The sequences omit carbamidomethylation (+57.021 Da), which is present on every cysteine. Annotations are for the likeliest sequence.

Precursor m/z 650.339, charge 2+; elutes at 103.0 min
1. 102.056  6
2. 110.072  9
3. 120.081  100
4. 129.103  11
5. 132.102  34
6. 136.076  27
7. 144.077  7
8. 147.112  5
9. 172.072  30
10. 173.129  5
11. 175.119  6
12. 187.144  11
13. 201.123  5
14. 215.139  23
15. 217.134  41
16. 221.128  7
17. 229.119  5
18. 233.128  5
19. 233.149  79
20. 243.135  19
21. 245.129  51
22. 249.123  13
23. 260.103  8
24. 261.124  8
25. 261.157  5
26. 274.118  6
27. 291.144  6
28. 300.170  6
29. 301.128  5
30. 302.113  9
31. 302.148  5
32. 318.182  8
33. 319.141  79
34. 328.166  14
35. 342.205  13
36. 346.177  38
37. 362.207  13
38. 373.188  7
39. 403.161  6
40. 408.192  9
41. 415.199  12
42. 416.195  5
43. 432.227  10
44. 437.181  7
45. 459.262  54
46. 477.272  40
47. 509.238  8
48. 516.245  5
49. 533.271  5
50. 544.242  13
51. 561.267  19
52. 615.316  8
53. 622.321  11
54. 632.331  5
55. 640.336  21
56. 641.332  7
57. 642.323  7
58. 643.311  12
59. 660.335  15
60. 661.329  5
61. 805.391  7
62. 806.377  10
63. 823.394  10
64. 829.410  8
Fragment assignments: 102.056 -> imm. E, 120.081 -> imm. F, 132.102 -> y1, 136.076 -> imm. Y, 144.077 -> a2, 172.072 -> b2, 201.123 -> int. EV-CO, 215.139 -> y2-H2O, 217.134 -> int. PF-CO, 221.128 -> int. FT-CO, 229.119 -> int. EV, 233.128 -> int. YP-CO, 233.149 -> y2, 243.135 -> int. LE, 245.129 -> int. PF, 249.123 -> int. FT, 261.124 -> int. YP, 291.144 -> a3, 301.128 -> b3-H2O, 302.113 -> b3-NH3, 318.182 -> int. GFL, 319.141 -> b3, 328.166 -> int. PFT-H2O, 342.205 -> int. LEV, 346.177 -> int. PFT, 362.207 -> y3-H2O, 408.192 -> int. YPF, 415.199 -> b4-NH3, 432.227 -> b4, 459.262 -> y4-H2O, 477.272 -> y4, 509.238 -> int. YPFT, 533.271 -> a5, 544.242 -> b5-NH3, 561.267 -> b5, 622.321 -> y5-H2O, 640.336 -> y5, 641.332 -> parent-H2O++, 642.323 -> b6-H2O, 643.311 -> b6-NH3, 660.335 -> b6, 805.391 -> b7-H2O, 806.377 -> b7-NH3, 823.394 -> b7
Peptide call: NGFLEVYPFTL
Match confidence: almost certain
Alternatives: none in contention
Chemical formula: C64H90N12O17
Calculated monoisotopic mass: 1298.6547 Da
Matched intensity: 87%
Bond coverage: 8 of 10
Taxon: Homo sapiens
Neutral mass: 1298.663 Da
Cleavage: one end was not made by the enzyme
Order not fixed by the main ion series: N1-G2, P8-F9

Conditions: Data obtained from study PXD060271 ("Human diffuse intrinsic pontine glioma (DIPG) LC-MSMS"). The sample is from Homo sapiens. Peptides were generated by digestion with trypsin. Precursors were fragmented using HCD; instrument: Q Exactive HF.